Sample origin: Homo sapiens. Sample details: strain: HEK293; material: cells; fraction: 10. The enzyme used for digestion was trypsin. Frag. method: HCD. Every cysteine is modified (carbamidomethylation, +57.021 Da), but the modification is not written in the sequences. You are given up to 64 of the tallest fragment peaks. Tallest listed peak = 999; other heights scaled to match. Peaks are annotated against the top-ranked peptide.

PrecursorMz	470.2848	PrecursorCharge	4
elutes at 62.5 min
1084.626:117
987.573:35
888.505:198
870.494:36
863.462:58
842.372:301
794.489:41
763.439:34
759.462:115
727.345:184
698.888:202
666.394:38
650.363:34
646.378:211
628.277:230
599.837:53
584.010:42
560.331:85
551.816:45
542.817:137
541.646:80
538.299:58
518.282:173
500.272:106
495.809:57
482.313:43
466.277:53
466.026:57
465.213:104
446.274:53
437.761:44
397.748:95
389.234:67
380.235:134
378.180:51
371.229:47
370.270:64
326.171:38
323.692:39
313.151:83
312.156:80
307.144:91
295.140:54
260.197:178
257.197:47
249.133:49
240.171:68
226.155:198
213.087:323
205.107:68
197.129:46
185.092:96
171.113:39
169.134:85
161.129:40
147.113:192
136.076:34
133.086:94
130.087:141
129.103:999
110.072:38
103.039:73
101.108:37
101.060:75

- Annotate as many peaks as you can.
  101.11 is a1, 129.10 is b2 2+, 130.09 is y1-NH3, 147.11 is y1, 169.13 is internal PV-CO, 197.13 is internal PV, 226.16 is internal KP, 240.17 is b2-NH3, 257.20 is b2, 260.20 is y2, 295.14 is internal PTN-H2O, 313.15 is internal PTN, 323.69 is y5 2+, 326.17 is internal PVE, 371.23 is y3-H2O, 380.24 is y6 2+, 397.75 is b7 2+, 437.76 is b8-NH3 2+, 446.27 is b8 2+, 466.03 is precursor-NH3 4+, 466.28 is precursor-NH3 4+ isotope, 495.81 is b9 2+, 500.27 is y4-H2O, 518.28 is y4, 538.30 is internal PKPTN, 542.82 is y9 2+, 551.82 is b10-NH3 2+, 560.33 is b10 2+, 584.01 is y15 3+, 599.84 is y10 2+, 646.38 is y5, 650.36 is y11 2+, 698.89 is y12 2+, 759.46 is y6, 794.49 is b7, 870.49 is y7-H2O, 888.51 is y7, 987.57 is y8, 1084.63 is y9

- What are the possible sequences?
  KKPKPTNPVEIKEELK
Match probability: 99%

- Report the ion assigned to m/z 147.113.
  mz=147.113; ion=y1; description=the last residue (K), charge 1+